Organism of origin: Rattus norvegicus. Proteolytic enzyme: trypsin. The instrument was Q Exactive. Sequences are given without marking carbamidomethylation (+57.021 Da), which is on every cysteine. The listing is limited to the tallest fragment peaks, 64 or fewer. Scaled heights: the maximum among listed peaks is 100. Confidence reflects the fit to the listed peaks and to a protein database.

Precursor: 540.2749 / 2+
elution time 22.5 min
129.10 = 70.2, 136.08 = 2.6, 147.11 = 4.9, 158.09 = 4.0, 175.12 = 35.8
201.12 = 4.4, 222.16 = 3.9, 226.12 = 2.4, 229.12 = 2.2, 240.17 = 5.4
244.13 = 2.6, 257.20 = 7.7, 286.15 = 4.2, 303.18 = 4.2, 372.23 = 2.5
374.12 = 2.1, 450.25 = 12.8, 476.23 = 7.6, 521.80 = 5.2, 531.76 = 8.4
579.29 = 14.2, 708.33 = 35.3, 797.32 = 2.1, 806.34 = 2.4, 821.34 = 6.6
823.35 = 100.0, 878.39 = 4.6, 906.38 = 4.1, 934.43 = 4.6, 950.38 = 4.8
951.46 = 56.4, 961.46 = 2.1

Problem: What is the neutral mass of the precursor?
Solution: The value is 1078.535 Da, the product of (m/z − 1.00728) and 2.

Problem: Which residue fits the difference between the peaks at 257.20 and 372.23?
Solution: They sit 115.03 apart, and that matches aspartate (D) (residue mass 115.03).

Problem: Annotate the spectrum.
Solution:
* 158.09 = y1-NH3
* 175.12 = y1
* 240.17 = b2-NH3
* 244.13 = int. KD
* 257.20 = b2
* 286.15 = y2-NH3
* 303.18 = y2
* 372.23 = b3
* 450.25 = y3
* 476.23 = y7(2+)
* 531.76 = prec-NH3(2+)
* 579.29 = y4
* 708.33 = y5
* 806.34 = y6-NH3
* 823.35 = y6
* 934.43 = y7-NH3
* 951.46 = y7

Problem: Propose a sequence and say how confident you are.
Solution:
- KKDEEFQR, 99%

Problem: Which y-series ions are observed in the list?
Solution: y1, y2, y3, y4, y5, y6 and y7.

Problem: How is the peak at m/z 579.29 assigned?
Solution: m/z 579.29 = y4; the last 4 residues (EFQR), charge 1+.

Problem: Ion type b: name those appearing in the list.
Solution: b2 and b3.

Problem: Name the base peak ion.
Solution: m/z 823.35 is labelled y6, which refers to the last 6 residues (DEEFQR), charge 1+.